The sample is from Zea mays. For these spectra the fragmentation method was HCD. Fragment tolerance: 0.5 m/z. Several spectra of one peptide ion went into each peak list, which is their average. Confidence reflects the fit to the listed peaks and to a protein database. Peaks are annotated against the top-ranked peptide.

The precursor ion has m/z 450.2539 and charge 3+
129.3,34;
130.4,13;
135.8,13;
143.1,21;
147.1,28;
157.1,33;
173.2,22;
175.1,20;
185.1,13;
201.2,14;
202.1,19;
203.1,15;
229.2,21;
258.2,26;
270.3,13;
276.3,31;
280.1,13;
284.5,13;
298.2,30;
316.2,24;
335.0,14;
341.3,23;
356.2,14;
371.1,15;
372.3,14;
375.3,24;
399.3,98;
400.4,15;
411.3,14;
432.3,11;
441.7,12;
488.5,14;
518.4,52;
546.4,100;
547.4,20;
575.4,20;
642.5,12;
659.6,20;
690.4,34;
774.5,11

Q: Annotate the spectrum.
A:
- 129.3: a1 or y1-H2O
- 135.8: b2^2
- 147.1: y1
- 258.2: y2-H2O
- 270.3: b2
- 276.3: y2
- 375.3: y3
- 399.3: b3
- 400.4: b3 isotope
- 518.4: a4
- 546.4: b4
- 547.4: b4 isotope
- 575.4: y5
- 659.6: b5
- 690.4: y6
- 774.5: b6

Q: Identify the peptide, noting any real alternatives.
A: RIEFLDSLVEK
ID confidence: confident, 99%

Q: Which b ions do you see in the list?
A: b2, b3, b4, b5 and b6.

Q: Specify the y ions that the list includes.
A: y1, y2, y3, y5 and y6.

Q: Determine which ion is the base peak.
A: The identity of the m/z 546.4 peak is b4: the first 4 residues (RIEF), charge 1+.